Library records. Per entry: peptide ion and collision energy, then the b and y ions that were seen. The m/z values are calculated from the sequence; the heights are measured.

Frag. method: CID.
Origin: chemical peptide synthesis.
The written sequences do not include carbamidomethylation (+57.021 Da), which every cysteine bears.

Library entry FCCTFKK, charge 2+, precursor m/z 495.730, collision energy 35
147.113 : 5 y1 / 275.208 : 6 y2
308.106 : 26 b2 / 342.181 : 1 y5^2+
422.276 : 55 y3 / 468.137 : 7 b3
523.324 : 15 y4 / 569.185 : 5 b4
683.354 : 100 y5 / 716.253 : 9 b5
843.385 : 20 y6 / 844.348 : 11 b6

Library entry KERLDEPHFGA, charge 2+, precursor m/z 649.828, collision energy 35
294.145 : 4 y3 / 414.246 : 2 b3
431.204 : 9 y4 / 503.259 : 53 b8^2+
521.259 : 3 y9^2+ / 527.330 : 2 b4
528.257 : 53 y5 / 576.793 : 100 b9^2+
585.781 : 7 y10^2+ / 605.304 : 29 b10^2+
642.357 : 33 b5 / 657.299 : 3 y6
771.400 : 79 b6 / 772.326 : 21 y7
868.452 : 3 b7 / 885.410 : 3 y8
1005.511 : 18 b8 / 1041.511 : 3 y9

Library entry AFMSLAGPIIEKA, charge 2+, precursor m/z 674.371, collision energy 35
218.150 : 3 y2 / 347.193 : 6 y3
399.740 : 1 y8^2+ / 437.185 : 4 b4
456.282 : 2 y9^2+ / 460.277 : 12 y4
550.269 : 21 b5 / 565.318 : 8 y11^2+
573.361 : 16 y5 / 621.307 : 33 b6
629.847 : 100 b12^2+ / 638.852 : 18 y12^2+
727.435 : 25 y7 / 775.381 : 3 b8
798.472 : 33 y8 / 888.465 : 13 b9
911.556 : 7 y9 / 1001.549 : 17 b10
1129.629 : 3 y11 / 1130.591 : 17 b11